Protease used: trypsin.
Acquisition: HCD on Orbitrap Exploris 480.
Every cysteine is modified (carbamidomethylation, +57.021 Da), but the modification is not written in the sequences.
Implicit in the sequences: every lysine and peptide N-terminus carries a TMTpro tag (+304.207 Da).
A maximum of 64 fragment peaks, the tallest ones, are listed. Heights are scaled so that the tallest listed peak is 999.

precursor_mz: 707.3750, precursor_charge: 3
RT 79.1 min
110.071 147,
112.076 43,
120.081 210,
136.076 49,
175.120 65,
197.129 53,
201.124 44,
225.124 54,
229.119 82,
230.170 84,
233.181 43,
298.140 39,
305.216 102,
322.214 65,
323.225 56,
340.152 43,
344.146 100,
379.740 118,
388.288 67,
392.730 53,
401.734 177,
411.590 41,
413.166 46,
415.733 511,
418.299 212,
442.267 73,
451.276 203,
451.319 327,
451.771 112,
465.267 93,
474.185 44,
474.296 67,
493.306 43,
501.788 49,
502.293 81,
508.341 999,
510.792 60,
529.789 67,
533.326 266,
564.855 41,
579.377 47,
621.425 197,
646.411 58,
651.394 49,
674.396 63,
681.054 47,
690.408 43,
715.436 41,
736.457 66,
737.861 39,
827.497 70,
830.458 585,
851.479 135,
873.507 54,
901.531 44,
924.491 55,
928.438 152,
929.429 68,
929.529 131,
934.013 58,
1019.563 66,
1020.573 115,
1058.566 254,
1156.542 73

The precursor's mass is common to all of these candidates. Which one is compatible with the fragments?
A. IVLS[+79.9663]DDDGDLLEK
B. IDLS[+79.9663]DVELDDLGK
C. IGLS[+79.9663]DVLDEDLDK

Choose B, IDLS[+79.9663]DVELDDLGK. Series b and y, matched ions: 2 for A, 11 for B and 2 for C.

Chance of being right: 99%
Ions assigned: 508.341 y(2), 830.458 b(5)-98, 451.319 y(1), 533.326 b(2), 1058.566 b(7)-98, 418.299 b(1), 621.425 y(3), 928.438 b(5), 851.479 y(5), 929.529 b(6)-98, 305.216 cleaved tag, 344.146 int(DVE), 229.119 int(DL), 1156.542 b(7), 736.457 y(4), 646.411 b(3), 201.124 int(DL-28), 715.436 b(4)-98, 737.861 y(10)^2